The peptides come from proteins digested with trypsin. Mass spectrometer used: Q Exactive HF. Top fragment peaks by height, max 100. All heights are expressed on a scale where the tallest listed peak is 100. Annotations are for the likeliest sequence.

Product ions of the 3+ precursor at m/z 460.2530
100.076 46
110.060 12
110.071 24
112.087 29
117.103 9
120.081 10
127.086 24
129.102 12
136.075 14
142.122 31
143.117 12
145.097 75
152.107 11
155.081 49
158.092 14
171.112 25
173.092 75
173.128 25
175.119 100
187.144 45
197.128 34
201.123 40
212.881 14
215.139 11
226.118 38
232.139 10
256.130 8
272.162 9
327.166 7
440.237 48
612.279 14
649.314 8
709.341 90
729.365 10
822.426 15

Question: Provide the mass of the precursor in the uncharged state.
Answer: Take the m/z, subtract 1.00728, multiply what remains by 3, and you get 1377.737 Da.

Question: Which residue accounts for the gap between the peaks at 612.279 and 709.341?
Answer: A gap of 97.062 fits proline (P), residue mass 97.053.

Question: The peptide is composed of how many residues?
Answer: The peptide has 14 residues.

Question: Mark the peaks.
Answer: 175.119 y1; 232.139 y2; 440.237 y4; 612.279 y6; 709.341 y7; 822.426 y8; 215.139 b2; 158.092 y1-NH3; 197.128 b2-H2O; 187.144 a2; 127.086 internal PG-CO; 143.117 internal AV-CO; 145.097 internal TA-CO; 155.081 internal PG; 171.112 internal AV; 173.092 internal TA; 272.162 internal TAV; 110.071 immonium H; 112.087 immonium R-NH3

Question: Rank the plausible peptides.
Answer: LTATAVLPGDAHGR [firm, 99%]